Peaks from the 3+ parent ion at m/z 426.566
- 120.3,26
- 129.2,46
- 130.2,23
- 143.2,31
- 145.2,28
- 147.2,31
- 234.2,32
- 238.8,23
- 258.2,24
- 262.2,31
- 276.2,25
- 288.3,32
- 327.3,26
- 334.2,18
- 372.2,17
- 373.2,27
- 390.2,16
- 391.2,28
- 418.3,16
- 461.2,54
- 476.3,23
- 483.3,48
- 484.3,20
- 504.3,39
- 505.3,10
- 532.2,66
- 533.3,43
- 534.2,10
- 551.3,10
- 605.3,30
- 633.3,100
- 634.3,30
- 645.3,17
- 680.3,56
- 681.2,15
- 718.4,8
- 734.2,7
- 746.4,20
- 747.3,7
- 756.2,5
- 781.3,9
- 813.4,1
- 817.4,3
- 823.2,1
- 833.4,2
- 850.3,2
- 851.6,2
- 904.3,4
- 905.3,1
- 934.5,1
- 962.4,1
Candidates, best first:
1) ARYLELAAQDK (prob. 99%)
Chemical formula: C56H92N16O18
Calculated monoisotopic mass: 1276.6776 Da
Share of listed intensity explained: 45%
Bond coverage: 8 of 10
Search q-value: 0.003
Residues whose order the peaks leave open: A1-Y3
Fragment matches:
y1	147.2
y2	262.2
y3	390.2
y4	461.2
y5	532.2
y6	645.3
b3	391.2
b4	504.3
b5	633.3
b6	746.4
b7	817.4
y3-18	372.2
a4	476.3
b3-18 or y3-17	373.2
b4+i	505.3
b5+i	634.3
b6+i	747.3

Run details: Protease for the digest: trypsin. The measurements used Orbitrap Fusion as the mass spectrometer and HCD for fragmentation. Fragment masses are of low resolution, good to about 0.5 m/z.